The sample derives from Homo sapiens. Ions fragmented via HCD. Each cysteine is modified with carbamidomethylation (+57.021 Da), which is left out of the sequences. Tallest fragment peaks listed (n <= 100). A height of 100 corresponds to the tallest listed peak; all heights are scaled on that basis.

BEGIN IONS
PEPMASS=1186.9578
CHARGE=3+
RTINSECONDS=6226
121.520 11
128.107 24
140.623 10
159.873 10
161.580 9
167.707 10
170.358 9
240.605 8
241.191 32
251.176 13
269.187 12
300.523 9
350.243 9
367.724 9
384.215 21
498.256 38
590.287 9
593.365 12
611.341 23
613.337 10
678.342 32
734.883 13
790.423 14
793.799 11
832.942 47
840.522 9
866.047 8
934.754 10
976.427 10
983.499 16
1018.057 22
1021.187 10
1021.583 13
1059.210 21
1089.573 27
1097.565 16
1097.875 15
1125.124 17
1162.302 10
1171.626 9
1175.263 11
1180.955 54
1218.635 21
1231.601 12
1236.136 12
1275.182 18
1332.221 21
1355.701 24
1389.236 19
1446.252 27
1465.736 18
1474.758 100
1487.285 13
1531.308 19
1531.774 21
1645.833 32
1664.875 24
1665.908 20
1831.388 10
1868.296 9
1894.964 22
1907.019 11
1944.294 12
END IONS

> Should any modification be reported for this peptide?
Yes, the peptide is modified: acetylation on the N-terminus.

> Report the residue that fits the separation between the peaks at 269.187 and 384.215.
The match is aspartate (D): gap 115.028, residue mass 115.027.

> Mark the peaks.
| m/z | ion |
|---|---|
| 790.423 | y(7) |
| 1089.573 | y(10) |
| 1218.635 | y(11) |
| 1355.701 | y(12) |
| 678.342 | y(12)²⁺ |
| 734.883 | y(13)²⁺ |
| 1664.875 | y(15) |
| 832.942 | y(15)²⁺ |
| 1907.019 | y(17) |
| 1018.057 | y(18)²⁺ |
| 1125.124 | y(20)²⁺ |
| 1275.182 | y(23)²⁺ |
| 1389.236 | y(25)²⁺ |
| 1446.252 | y(26)²⁺ |
| 1474.758 | y(27)²⁺ |
| 1531.308 | y(28)²⁺ |
| 1645.833 | y(30)²⁺ |
| 269.187 | b(2) |
| 384.215 | b(3) |
| 498.256 | b(4) |
| 611.341 | b(5) |
| 1097.565 | b(10) |
| 1894.964 | b(17) |
| 1465.736 | y(27)-H2O²⁺ |
| 251.176 | b(2)-H2O |
| 128.107 | a(1) |
| 241.191 | a(2) |
| 1180.955 | parent-H2O³⁺ |

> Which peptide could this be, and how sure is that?
[+42.0106]-LLDNLGNDLSNVVDKLEPVLHEGLETVDNTLK 99%

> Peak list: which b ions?
b2, b3, b4, b5, b10 and b17.